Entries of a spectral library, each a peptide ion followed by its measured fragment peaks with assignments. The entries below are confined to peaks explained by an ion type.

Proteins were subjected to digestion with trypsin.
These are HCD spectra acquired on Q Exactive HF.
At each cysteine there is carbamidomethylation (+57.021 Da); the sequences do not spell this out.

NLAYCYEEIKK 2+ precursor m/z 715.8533
129.102 | 28.5 <y1-H2O>
130.086 | 6.9 <y1-NH3>
133.043 | 6.6 <imm(C(cam))>
136.076 | 30.0 <imm(Y)>
147.113 | 13.5 <y1>
157.134 | 2.8 <LA-CO internal>
185.129 | 2.5 <LA internal>
200.139 | 100.0 <a2>
211.108 | 7.2 <b2-NH3>
228.134 | 57.1 <b2>
242.186 | 3.9 <IK internal>
257.197 | 2.8 <y2-H2O>
259.092 | 2.6 <EE internal>
271.176 | 2.5 <a3>
275.208 | 10.8 <y2>
281.161 | 3.3 <b3-H2O>
282.145 | 5.8 <b3-NH3>
293.113 | 2.8 <YE internal>
296.107 | 3.5 <YC-CO internal>
299.172 | 27.5 <b3>
324.102 | 8.9 <YC internal>
388.293 | 7.2 <y3>
395.138 | 5.1 <AYC internal>
422.156 | 6.9 <YEE internal>
453.143 | 5.9 <CYE internal>
517.335 | 6.4 <y4>
535.241 | 2.4 <YEEI internal>
582.187 | 11.5 <CYEE internal>
646.379 | 6.0 <y5>
809.442 | 13.2 <y6>
969.471 | 23.5 <y7>
1132.535 | 31.5 <y8>
1203.574 | 37.1 <y9>
Estimated confidence: very high

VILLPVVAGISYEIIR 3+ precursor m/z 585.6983
136.076 | 31.8 <imm(Y)>
143.118 | 25.5 <VA-CO internal>
158.092 | 3.6 <y1-NH3>
169.134 | 43.0 <PV-CO internal>
171.113 | 10.5 <VA internal>
175.119 | 41.5 <y1>
185.165 | 100.0 <a2>
197.129 | 51.1 <PV internal>
199.181 | 14.0 <IL-CO internal>
201.124 | 5.9 <IS internal>
211.144 | 6.3 <LP internal>
213.160 | 71.5 <b2>
223.108 | 17.6 <SY-CO internal>
227.176 | 14.6 <IL internal>
228.134 | 8.3 <VAG internal>
242.150 | 3.8 <AGI internal>
251.102 | 7.7 <SY internal>
271.177 | 6.1 <y2-NH3>
288.203 | 10.7 <y2>
293.113 | 4.8 <YE internal>
296.197 | 29.1 <PVV internal>
310.213 | 8.6 <LPV internal>
324.230 | 3.9 <LLP internal>
326.244 | 49.2 <b3>
367.233 | 8.7 <PVVA internal>
380.144 | 8.8 <SYE internal>
401.287 | 18.6 <y3>
409.280 | 8.1 <LPVV internal>
411.332 | 6.0 <a4>
423.296 | 8.5 <LLPV internal>
439.329 | 16.9 <b4>
493.233 | 3.6 <ISYE internal>
530.330 | 27.6 <y4>
536.378 | 7.1 <b5>
537.343 | 3.9 <PVVAGI internal>
635.451 | 14.5 <b6>
693.392 | 33.4 <y5>
734.522 | 4.6 <b7>
780.425 | 80.4 <y6>
893.507 | 9.3 <y7>
950.530 | 35.4 <y8>
1021.565 | 28.5 <y9>
1120.635 | 15.6 <y10>
Estimated confidence: high
Not ruled out: VLLLPVVAGISYELIR - very low

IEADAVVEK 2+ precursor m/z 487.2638
129.102 | 68.5 <y1-H2O>
130.086 | 49.8 <y1-NH3>
143.118 | 5.9 <AV-CO internal>
147.113 | 70.9 <y1>
171.114 | 4.5 <AV internal>
187.072 | 6.8 <AD internal>
215.139 | 100.0 <a2>
243.134 | 45.9 <b2>
258.109 | 18.4 <ADA internal>
258.145 | 33.3 <y2-H2O>
276.156 | 29.3 <y2>
286.139 | 4.4 <DAV internal>
357.176 | 22.1 <ADAV internal>
375.223 | 25.4 <y3>
387.152 | 5.5 <EADA internal>
474.291 | 4.9 <y4>
545.327 | 9.9 <y5>
660.357 | 5.8 <y6>
731.393 | 22.7 <y7>
842.415 | 3.9 <y8-H2O>
860.433 | 15.8 <y8>
Estimated confidence: very high

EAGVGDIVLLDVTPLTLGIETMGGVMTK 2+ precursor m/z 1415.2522
129.102 | 23.8 <y1-H2O>
258.109 | 11.3 <b3>
286.140 | 13.2 <GDI internal>
339.165 | 29.1 <b4-H2O>
357.172 | 12.0 <b4>
379.199 | 15.8 <y3>
385.207 | 17.8 <VGDI internal>
511.214 | 61.8 <b6-H2O>
529.220 | 24.2 <b6>
592.313 | 30.6 <y6>
614.316 | 25.1 <a7>
624.298 | 46.4 <b7-H2O>
642.308 | 49.9 <b7>
713.388 | 14.2 <a8>
723.363 | 55.7 <y7>
741.378 | 41.6 <b8>
824.403 | 31.4 <y8>
836.454 | 17.4 <b9-H2O>
854.466 | 27.4 <b9>
953.437 | 30.0 <y9>
967.554 | 11.7 <b10>
1123.549 | 47.3 <y11>
1236.633 | 19.5 <y12>
1337.678 | 19.4 <y13>
1547.819 | 86.7 <y15>
1548.821 | 100.0 <y15 isotope>
1648.877 | 41.2 <y16>
1649.868 | 54.7 <y16 isotope>
1747.955 | 16.2 <y17>
1862.969 | 28.9 <y18>
1863.970 | 47.4 <y18 isotope>
1976.048 | 17.6 <y19>
1977.053 | 35.2 <y19 isotope>
2089.137 | 12.8 <y20>
2090.136 | 31.3 <y20 isotope>
Estimated confidence: very high